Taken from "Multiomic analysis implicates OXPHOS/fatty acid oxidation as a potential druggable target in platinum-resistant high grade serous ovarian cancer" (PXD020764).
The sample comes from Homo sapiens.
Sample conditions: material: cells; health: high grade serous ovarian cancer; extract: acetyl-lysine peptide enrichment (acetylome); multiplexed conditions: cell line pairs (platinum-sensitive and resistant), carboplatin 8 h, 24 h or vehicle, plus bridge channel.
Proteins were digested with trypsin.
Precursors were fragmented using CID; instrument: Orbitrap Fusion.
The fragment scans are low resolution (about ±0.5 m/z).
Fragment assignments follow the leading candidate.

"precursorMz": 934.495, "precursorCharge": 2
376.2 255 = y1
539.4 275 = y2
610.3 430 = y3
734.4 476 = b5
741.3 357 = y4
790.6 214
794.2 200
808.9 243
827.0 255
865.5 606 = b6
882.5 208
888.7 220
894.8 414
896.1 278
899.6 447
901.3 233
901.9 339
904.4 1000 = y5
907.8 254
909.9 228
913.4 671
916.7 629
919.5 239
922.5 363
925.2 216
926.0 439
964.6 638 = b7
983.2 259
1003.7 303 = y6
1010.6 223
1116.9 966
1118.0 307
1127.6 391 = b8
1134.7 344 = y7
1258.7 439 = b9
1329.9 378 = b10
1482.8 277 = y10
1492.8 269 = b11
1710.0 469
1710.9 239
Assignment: (tmt)-GVNSFMVYMAYK(tmt), 0.99
Mods: a TMT 6/10/11-plex tag on the N-terminus and a TMT 6/10/11-plex tag on K12; Molecular formula: C81[13C]8H136N16[15N]2O21S2; Theoretical neutral mass: 1866.9778 Da; Intensity explained: 43%; Cleavages seen: 8 of 11; From protein: Dihydropyrimidinase-related protein 3 (DPYSL3, Q14195); Protein's organism: Homo sapiens